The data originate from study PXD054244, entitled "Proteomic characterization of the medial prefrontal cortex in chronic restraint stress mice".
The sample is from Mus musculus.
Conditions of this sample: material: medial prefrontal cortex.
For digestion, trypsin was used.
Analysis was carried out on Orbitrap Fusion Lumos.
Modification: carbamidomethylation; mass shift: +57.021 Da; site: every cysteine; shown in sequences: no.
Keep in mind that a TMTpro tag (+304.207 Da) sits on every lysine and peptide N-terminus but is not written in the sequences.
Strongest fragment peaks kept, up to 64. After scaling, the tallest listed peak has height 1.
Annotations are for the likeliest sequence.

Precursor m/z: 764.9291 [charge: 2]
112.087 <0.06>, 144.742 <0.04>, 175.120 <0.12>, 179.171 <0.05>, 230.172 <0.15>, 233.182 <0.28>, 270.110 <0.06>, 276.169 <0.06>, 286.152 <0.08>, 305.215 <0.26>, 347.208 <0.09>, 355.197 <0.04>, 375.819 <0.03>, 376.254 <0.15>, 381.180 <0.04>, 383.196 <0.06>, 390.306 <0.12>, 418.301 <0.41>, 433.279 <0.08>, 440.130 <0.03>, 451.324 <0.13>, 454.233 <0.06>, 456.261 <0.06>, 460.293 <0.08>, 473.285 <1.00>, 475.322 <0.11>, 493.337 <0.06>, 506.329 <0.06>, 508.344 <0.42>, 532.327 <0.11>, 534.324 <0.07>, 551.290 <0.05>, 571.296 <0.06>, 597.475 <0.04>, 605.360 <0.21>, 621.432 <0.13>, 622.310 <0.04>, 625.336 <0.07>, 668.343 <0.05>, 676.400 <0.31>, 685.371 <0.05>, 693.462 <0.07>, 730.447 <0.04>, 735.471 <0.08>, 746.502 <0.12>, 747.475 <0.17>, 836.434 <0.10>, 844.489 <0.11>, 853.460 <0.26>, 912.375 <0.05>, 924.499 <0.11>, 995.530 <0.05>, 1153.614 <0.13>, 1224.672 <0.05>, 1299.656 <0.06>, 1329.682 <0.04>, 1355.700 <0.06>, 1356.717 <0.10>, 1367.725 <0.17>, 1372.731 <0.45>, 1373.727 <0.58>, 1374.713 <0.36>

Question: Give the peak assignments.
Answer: 473.285 (y5); 676.400 (b5); 853.460 (y9); 305.215 (cleaved tag); 605.360 (b4); 376.254 (b1); 1153.614 (y13); 175.120 (y1); 924.499 (y10); 844.489 (b7); 836.434 (y9-NH3); 433.279 (b2); 286.152 (y3-NH3); 534.324 (b3); 454.233 (y10-NH3++); 456.261 (y5-NH3); 571.296 (y6-NH3); 270.110 (PDG internal); 383.196 (PDGL internal); 112.087 (imm R-NH3); 506.329 (a3); 685.371 (y7); 995.530 (y11); 668.343 (y7-NH3); 381.180 (PAPD internal)

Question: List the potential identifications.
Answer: AGTAAPAPDGLAGR
Match probability: 99%

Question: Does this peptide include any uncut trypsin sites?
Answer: Missed cleavages: none.